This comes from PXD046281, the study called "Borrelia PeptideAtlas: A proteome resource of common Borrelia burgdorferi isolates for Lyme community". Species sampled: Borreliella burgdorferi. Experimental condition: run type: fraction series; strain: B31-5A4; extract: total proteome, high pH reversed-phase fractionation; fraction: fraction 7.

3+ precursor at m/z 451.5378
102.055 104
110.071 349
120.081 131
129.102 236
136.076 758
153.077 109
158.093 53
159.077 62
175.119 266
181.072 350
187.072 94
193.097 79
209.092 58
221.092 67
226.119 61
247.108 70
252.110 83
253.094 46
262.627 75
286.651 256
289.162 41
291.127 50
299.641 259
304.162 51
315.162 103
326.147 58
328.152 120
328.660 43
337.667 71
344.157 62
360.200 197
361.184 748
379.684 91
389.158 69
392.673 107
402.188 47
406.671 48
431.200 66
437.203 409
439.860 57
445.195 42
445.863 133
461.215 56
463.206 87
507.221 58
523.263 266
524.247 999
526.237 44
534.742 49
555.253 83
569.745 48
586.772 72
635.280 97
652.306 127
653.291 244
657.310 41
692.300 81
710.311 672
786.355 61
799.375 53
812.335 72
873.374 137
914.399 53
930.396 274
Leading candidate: [Acetyl]-HNKGYGEYGER isolated at M+1 (0.85)
Modified residues: acetylation on the N-terminus
Chemical formula: C58H82N18O20
Monoisotopic mass: 1350.5953 Da
Matched intensity: 55%
Backbone bonds with an ion: 9 of 10
Precursor neutral mass: 1351.592 Da (M+1 peak)
Assigned peaks:
| m/z | ion |
|---|---|
| 524.247 | y4 |
| 136.076 | imm(Y) |
| 361.184 | y3 |
| 710.311 | y6 |
| 110.071 | imm(H) |
| 930.396 | y8 |
| 175.119 | y1 |
| 653.291 | y5 |
| 873.374 | y7 |
| 102.055 | imm(E) |
| 635.280 | y5-H2O |
| 187.072 | internal GE |
| 692.300 | y6-H2O |
| 193.097 | internal GY-CO |
| 262.627 | y4++ |
| 586.772 | y10++ |
| 221.092 | internal GY |
| 159.077 | internal GE-CO |
| 344.157 | y3-NH3 |
| 507.221 | y4-NH3 |
| 158.093 | y1-NH3 |
| 304.162 | y2 |